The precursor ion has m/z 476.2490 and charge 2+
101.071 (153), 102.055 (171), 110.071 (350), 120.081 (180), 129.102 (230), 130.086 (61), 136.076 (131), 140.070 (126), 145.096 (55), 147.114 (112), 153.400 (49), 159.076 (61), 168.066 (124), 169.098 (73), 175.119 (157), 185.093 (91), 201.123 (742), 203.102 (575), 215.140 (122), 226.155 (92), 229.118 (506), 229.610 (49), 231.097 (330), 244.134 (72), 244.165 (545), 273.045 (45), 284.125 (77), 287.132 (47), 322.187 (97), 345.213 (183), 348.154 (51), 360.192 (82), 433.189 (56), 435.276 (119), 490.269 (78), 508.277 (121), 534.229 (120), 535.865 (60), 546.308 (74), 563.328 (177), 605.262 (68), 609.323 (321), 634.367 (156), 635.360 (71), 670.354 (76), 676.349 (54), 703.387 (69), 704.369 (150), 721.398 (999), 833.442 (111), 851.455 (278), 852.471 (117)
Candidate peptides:
1) TESAQLFR - 99%
Modifications: none
Error: +1.4 ppm
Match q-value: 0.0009
Protein's organism: Mus musculus
Peak labels:
721.398 → y(6)
203.102 → a(2)
231.097 → b(2)
120.081 → immonium F
563.328 → y(4)
102.055 → immonium E
175.119 → y(1)
634.367 → y(5)
101.071 → immonium Q
704.369 → y(6)-17
435.276 → y(3)
322.187 → y(2)
546.308 → y(4)-17
703.387 → y(6)-18
287.132 → internal SAQ

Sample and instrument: organism=Mus musculus. Digestion: trypsin. Spectra were acquired by HCD fragmentation; the instrument was Orbitrap Exploris 480.